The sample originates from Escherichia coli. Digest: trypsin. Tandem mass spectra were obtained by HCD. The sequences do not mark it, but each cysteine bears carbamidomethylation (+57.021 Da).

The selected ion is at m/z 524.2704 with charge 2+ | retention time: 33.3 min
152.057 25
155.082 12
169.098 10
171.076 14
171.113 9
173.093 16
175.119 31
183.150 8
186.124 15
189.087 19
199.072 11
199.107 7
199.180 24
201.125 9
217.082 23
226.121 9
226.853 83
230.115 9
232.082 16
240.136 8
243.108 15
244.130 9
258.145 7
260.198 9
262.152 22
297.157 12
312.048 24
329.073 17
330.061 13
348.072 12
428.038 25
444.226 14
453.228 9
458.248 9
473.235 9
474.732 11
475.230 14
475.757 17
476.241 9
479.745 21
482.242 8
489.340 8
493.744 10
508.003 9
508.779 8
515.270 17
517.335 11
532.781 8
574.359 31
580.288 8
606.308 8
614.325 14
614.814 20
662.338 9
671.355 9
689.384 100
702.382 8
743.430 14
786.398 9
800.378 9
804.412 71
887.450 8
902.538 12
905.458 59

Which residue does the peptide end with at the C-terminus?
The residue is lysine (K).

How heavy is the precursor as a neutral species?
Mass (neutral) 1046.526 Da, computed as (m/z − 1.00728) × 2.

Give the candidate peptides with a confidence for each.
AATDN[Deamidated]GGSLIK
Est. probability: 99%
Runners-up: none close

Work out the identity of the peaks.
226.12	b3-H2O
240.14	int(GSL-H2O)
244.13	b3
258.15	int(GSL)
260.20	y2
444.23	y9-H2O^2+
453.23	y9^2+
479.75	y10-H2O^2+
515.27	precursor-H2O^2+
517.34	y5
574.36	y6
689.38	y7
786.40	y8-H2O
804.41	y8
887.45	y9-H2O
905.46	y9

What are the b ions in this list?
b3.

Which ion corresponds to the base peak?
m/z 689.384 is labelled y7, which refers to the last 7 residues (NGGSLIK), charge 1+.

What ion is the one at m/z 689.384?
That peak, m/z 689.384, is y7: the last 7 residues (NGGSLIK), charge 1+.

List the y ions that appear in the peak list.
y2, y5, y6, y7, y8 and y9.